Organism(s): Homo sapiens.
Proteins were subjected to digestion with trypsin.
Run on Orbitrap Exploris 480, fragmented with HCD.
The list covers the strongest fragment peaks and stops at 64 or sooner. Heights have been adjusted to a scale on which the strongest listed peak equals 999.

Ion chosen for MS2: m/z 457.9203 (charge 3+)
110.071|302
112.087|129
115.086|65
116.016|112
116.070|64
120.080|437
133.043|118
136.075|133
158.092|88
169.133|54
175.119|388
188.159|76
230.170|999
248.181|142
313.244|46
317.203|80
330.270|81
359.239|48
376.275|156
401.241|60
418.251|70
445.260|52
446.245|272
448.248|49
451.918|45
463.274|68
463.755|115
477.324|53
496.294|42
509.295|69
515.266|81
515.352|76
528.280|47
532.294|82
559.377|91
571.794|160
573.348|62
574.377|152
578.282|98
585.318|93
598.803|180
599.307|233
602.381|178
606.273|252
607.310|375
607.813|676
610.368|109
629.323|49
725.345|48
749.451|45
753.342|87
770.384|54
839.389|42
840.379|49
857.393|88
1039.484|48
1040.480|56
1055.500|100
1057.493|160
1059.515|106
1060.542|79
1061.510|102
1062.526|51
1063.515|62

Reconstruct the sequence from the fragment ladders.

Precursor neutral mass is 1370.739 Da (m/z 457.9203, charge state 3+).

b ions: N-terminus first, starting mass one proton (1.007):
b1 317.203: +316.196 = S with the terminal +229.16
b2 446.245: +129.042 = E
b3 606.273: +160.028 = C(+57.02)
b4 753.342: +147.069 = F
b5 840.379: +87.037 = S
From the end of the b ladder to the whole peptide (MH+, less water): 513.36 = a gap that could be K(+229.16) + R

So far the sequence reads (+229.16)-SEC(+57.02)FS(513.36 Da), with masses in place of the unread parts.

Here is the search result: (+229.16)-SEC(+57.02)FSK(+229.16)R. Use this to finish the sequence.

513.36: K(+229.16)R, 513.359 by calculation
Whole peptide: calculated 1370.738 Da, measured 1370.739.

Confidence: very strong, 99%
What each peak is:
ion	m/z
y1	175.119
y5²⁺	463.755
y6²⁺	528.280
b1	317.203
b2	446.245
b3	606.273
b4	753.342
b5	840.379
y1-NH3	158.092
y2-NH3	515.352
y3-NH3	602.381
y4-NH3	749.451
a2	418.251
a3	578.282
a4	725.345
precursor-H2O³⁺	451.918
immonium R-NH3	112.087
immonium F	120.080
immonium C(cam)	133.043
cleaved tag	230.170